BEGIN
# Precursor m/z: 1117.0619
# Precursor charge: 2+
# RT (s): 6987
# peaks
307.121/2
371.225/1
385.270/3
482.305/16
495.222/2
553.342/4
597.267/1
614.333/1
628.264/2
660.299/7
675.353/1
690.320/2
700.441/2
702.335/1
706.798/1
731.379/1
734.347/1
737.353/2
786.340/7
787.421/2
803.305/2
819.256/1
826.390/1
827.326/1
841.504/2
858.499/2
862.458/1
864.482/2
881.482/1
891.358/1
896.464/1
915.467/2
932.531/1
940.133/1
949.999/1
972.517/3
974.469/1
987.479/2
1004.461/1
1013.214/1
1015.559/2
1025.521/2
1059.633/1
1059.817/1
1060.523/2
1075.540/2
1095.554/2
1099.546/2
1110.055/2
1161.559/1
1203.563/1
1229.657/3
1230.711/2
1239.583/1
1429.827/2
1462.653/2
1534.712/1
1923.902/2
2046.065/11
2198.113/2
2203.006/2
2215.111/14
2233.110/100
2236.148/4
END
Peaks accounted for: 482.31 is y4 | 553.34 is y5 | 972.52 is y10 | 1229.66 is y13 | 787.42 is y17++ | 896.46 is y19++ | 660.30 is b7 | 1004.46 is b11 | 1462.65 is b17 | 495.22 is b6-H2O | 786.34 is b9-H2O | 1099.55 is b12-H2O | 2233.11 is p | 371.23 is internal-SLLG
Candidate peptides:
#1 DAPASAFGSSLLGSGGSAFAPPLR (prob. 0.90)
Modified residues: none | Formula: C99H153N27O32 | Calculated monoisotopic mass: 2232.1175 Da | Precursor mass error: -3.7 ppm | Share of listed intensity explained: 60% | Bond coverage: 7 of 23 | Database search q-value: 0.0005 | Neutral mass: 2232.109 Da | Peptide ends: one end was not made by the enzyme | Order not fixed by the main ion series: D1-S5, A6-F7, G8-L11, L12-S14, G15-S17, A18-F19, P21-R24

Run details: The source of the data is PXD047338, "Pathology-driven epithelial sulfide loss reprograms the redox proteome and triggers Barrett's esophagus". The origin of the sample is Homo sapiens. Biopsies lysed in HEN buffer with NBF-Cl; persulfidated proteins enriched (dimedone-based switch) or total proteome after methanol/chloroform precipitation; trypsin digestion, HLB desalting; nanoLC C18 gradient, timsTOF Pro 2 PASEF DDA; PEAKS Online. Recorded for this sample: material: esophageal biopsy. The peptides result from digestion with trypsin. Which instrument? timsTOF Pro 2.